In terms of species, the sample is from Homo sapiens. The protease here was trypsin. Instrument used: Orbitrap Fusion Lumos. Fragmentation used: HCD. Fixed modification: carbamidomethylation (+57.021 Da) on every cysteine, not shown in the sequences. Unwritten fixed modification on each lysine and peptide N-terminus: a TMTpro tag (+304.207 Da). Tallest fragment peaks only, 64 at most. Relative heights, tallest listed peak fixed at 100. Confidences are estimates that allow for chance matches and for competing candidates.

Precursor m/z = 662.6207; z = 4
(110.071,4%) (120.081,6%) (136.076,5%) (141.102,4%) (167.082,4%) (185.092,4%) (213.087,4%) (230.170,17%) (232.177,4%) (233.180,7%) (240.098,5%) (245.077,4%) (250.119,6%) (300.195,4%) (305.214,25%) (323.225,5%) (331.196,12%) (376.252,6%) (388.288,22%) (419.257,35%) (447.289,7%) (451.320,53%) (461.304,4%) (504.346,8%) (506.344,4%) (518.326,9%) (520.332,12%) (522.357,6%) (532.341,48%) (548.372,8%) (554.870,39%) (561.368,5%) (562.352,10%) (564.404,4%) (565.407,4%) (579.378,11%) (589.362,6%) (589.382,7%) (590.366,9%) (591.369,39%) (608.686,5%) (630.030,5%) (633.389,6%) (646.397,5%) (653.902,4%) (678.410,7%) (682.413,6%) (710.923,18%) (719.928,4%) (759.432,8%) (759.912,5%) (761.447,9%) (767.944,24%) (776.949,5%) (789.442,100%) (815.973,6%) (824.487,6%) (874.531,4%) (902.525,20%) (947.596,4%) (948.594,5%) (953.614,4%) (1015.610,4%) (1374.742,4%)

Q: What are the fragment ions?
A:
m/z 451.320: y1
m/z 579.378: y2
m/z 506.344: y3++
m/z 554.870: y4++
m/z 759.912: y8++
m/z 419.257: b1
m/z 532.341: b2
m/z 789.442: b4
m/z 902.525: b5
m/z 1015.610: b6
m/z 561.368: y2-H2O
m/z 562.352: y2-NH3
m/z 589.382: y5-H3PO4++
m/z 653.902: y6-H3PO4++
m/z 682.413: y7-H3PO4++
m/z 710.923: y8-H3PO4++
m/z 767.944: y9-H3PO4++
m/z 824.487: y10-H3PO4++
m/z 504.346: a2
m/z 633.389: a3
m/z 761.447: a4
m/z 874.531: a5
m/z 305.214: cleaved tag

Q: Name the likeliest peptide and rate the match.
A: NLEQILNGGES(ph)PKQK, probability 0.99

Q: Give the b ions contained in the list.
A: b1, b2, b4, b5 and b6.